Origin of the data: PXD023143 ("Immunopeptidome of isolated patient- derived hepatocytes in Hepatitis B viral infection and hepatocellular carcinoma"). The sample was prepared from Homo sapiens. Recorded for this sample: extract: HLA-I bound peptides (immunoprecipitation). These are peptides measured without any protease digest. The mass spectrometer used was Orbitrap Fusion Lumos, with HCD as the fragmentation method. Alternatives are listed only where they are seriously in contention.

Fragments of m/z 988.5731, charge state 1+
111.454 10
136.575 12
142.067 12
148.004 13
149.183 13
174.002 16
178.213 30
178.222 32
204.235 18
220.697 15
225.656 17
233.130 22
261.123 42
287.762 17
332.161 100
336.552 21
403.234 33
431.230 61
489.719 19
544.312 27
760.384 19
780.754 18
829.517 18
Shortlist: {"PYAVLLEAL": "fairly confident"}
PTMs: none | Molecular formula: C48H77N9O13 | Error: +1.8 ppm | Matched intensity: 49% | Bond coverage: 4 of 8 | Taxon: Homo sapiens
Annotation:
261.123  b2
332.161  b3
431.230  b4
544.312  b5
233.130  a2
403.234  a4